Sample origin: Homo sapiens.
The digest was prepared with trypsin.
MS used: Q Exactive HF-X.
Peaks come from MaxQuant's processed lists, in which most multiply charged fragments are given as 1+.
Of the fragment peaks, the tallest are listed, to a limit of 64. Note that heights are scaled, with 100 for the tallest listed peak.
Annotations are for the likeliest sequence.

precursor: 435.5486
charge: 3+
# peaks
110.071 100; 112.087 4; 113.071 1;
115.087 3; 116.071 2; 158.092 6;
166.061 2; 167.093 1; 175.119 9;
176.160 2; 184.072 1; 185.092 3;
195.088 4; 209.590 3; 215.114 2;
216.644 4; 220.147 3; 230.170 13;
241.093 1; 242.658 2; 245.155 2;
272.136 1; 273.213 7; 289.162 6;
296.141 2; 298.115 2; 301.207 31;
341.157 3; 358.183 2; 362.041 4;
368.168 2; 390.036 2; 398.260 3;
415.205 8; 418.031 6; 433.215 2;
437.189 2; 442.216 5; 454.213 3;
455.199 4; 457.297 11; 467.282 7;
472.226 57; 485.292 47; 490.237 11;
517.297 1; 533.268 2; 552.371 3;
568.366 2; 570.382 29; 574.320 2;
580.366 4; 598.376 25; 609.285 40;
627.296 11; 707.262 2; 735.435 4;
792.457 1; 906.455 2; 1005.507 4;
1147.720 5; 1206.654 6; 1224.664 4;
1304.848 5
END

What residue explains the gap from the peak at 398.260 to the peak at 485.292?
Gap 87.032: serine (S), residue mass 87.032.

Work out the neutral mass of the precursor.
Take the m/z, subtract 1.00728, multiply what remains by 3, and you get 1303.624 Da.

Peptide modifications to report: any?
Reportable modification: yes; a TMT 6/10/11-plex tag on the N-terminus and phosphorylation on S8.

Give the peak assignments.
110.071 = imm. H | 112.087 = imm. R-NH3 | 158.092 = y_1-NH3+ | 167.093 = internal HG-CO | 175.119 = y_1+ | 185.092 = internal PS | 195.088 = internal HG | 215.114 = y_2-NH3+ | 230.170 = tag ion | 272.136 = y_3-NH3+ | 273.213 = a_1+ | 289.162 = y_3+ | 301.207 = b_1+ | 358.183 = y_4-H3PO4+ | 398.260 = b_2+ | 415.205 = y_5-H3PO4+ | 457.297 = a_3+ | 467.282 = b_3-H2O+ | 472.226 = y_6-H3PO4+ | 485.292 = b_3+ | 570.382 = a_4+ | 580.366 = b_4-H2O+ | 598.376 = b_4+ | 609.285 = y_7-H3PO4+ | 707.262 = y_7+ | 735.435 = b_5+ | 792.457 = b_6+ | 906.455 = y_10-H3PO4+

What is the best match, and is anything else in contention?
[+229.1629]-APSIHGGS[+79.9663]GGR
Assignment confidence: 0.99

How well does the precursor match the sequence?
Error +0.2 ppm vs. calculated m/z 435.5485.

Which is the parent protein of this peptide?
Keratin, type I cytoskeletal 19 (KRT19, P08727), residues 33 to 43.

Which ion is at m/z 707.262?
The annotation at m/z 707.262 is y_7+, which stands for the last 7 residues (HGGSGGR), charge 1+.